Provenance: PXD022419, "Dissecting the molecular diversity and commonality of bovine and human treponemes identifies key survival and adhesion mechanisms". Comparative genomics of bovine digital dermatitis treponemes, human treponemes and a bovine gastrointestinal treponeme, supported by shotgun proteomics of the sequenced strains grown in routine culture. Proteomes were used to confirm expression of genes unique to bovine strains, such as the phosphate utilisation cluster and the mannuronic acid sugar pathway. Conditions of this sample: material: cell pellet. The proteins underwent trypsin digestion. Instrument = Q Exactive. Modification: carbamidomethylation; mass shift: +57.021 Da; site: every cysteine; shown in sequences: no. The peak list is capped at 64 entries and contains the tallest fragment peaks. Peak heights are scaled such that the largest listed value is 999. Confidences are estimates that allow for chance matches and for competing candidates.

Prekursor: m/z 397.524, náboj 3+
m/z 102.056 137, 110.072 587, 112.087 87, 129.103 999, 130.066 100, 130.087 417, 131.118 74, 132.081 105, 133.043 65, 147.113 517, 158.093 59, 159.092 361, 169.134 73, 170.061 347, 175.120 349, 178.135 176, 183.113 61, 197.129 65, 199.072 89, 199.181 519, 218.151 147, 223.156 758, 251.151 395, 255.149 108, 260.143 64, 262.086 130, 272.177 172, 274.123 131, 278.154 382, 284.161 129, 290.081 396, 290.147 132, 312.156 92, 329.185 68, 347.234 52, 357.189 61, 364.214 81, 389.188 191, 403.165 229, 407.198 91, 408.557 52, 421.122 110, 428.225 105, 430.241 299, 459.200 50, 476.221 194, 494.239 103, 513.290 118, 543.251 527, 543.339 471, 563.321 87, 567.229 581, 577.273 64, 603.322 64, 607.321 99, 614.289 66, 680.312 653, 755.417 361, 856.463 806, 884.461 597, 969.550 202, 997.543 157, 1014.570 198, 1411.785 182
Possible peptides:
#1 RVGDDATWDR (highly likely)
Chemical formula: C49H75N17O18; Calculated mass: 1189.5476 Da; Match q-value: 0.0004; Residues the ladder does not order: R1-D4
Identified fragments: immonium R-NH3 = 112.087, y1-NH3+ = 158.093, immonium W = 159.092, y1+ = 175.120, y2+ = 290.147, b4+ = 428.225, y3-NH3+ = 459.200, y3+ = 476.221, b5+ = 543.251, y4+ = 577.273, b6+ = 614.289